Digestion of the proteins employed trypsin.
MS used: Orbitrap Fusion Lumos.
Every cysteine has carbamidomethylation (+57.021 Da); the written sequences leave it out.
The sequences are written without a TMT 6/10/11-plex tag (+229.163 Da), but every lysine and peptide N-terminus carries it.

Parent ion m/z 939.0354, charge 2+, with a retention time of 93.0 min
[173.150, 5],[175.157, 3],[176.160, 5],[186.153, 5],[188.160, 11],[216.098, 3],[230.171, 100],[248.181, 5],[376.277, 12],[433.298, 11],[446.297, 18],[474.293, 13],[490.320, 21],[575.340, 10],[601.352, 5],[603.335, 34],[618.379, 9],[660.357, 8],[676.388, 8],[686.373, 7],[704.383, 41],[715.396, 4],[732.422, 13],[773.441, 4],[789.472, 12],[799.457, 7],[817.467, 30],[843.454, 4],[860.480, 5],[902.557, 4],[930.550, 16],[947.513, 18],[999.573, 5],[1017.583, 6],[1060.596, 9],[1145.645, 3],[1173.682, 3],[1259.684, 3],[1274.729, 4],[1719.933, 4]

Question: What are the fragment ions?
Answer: 376.277: y1+, 433.298: y2+, 490.320: y3+, 618.379: y4+, 732.422: y5+, 860.480: y6+, 947.513: y7+, 1060.596: y8+, 1173.682: y9+, 1274.729: y10+, 474.293: b2+, 603.335: b3+, 704.383: b4+, 817.467: b5+, 930.550: b6+, 1017.583: b7+, 1145.645: b8+, 1259.684: b9+, 601.352: y4-NH3+, 715.396: y5-NH3+, 843.454: y6-NH3+, 686.373: b4-H2O+, 799.457: b5-H2O+, 999.573: b7-H2O+, 446.297: a2+, 575.340: a3+, 676.388: a4+, 789.472: a5+, 902.557: a6+, 216.098: internal-SQ, 230.171: tag ion

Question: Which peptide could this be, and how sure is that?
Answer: {"PFETLLSQNQGGK": 0.99}

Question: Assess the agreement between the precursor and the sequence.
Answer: Compared with the calculated m/z (939.0303), the error amounts to +5.5 ppm.